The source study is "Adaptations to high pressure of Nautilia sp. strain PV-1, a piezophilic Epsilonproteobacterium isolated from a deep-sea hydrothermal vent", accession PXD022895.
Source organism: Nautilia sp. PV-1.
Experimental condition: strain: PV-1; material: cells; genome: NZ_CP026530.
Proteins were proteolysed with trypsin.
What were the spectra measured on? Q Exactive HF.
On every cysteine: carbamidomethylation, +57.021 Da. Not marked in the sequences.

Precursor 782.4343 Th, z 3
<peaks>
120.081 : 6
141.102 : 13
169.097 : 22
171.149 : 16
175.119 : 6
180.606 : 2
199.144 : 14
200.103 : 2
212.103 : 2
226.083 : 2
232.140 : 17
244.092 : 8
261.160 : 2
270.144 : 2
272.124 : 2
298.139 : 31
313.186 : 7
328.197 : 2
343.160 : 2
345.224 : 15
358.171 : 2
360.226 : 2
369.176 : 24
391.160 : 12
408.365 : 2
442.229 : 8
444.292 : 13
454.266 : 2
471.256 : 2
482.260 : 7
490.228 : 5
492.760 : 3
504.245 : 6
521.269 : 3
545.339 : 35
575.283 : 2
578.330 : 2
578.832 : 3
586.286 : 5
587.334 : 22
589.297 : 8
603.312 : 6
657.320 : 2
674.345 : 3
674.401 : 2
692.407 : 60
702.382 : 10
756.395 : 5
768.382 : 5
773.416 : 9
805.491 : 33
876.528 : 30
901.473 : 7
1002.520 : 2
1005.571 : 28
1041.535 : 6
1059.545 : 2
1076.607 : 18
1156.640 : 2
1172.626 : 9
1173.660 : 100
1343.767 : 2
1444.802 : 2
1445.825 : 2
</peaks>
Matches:
1. VVNEFLAQTGLPAEALFTVLGR (0.99)
Mods: none | Chemical formula: C108H173N27O31 | Intensity explained: 93% | Bond coverage: 20 of 21 | Observed mass: 2344.281 Da
Fragment ions:
<peaks>
120.081 : 6 immonium F
141.102 : 13 int PA-CO
169.097 : 22 int PA
171.149 : 16 a2
175.119 : 6 y1
180.606 : 2 ?
199.144 : 14 b2
200.103 : 2 int AQ
212.103 : 2 ?
226.083 : 2 int NE-H2O
232.140 : 17 y2
244.092 : 8 int NE
261.160 : 2 int FL
270.144 : 2 ?
272.124 : 2 int AEA
298.139 : 31 int PAE
313.186 : 7 b3
328.197 : 2 y3-NH3
343.160 : 2 int VNE
345.224 : 15 y3
358.171 : 2 int AQTG
360.226 : 2 ?
369.176 : 24 int PAEA
391.160 : 12 int NEF
408.365 : 2 ?
442.229 : 8 b4
444.292 : 13 y4
454.266 : 2 ?
471.256 : 2 ?
482.260 : 7 int PAEAL
490.228 : 5 int VNEF
492.760 : 3 ?
504.245 : 6 int NEFL
521.269 : 3 ?
545.339 : 35 y5
575.283 : 2 ?
578.330 : 2 y11-H2O^2
578.832 : 3 y11-H2O^2+i
586.286 : 5 ?
587.334 : 22 y11^2
589.297 : 8 b5
603.312 : 6 ?
657.320 : 2 ?
674.345 : 3 ?
674.401 : 2 y6-H2O
692.407 : 60 y6
702.382 : 10 b6
756.395 : 5 b7-NH3
768.382 : 5 ?
773.416 : 9 b7
805.491 : 33 y7
876.528 : 30 y8
901.473 : 7 b8
1002.520 : 2 b9
1005.571 : 28 y9
1041.535 : 6 b10-H2O
1059.545 : 2 b10
1076.607 : 18 y10
1156.640 : 2 y11-NH3
1172.626 : 9 b11
1173.660 : 100 y11
1343.767 : 2 y13
1444.802 : 2 y14
1445.825 : 2 ?
</peaks>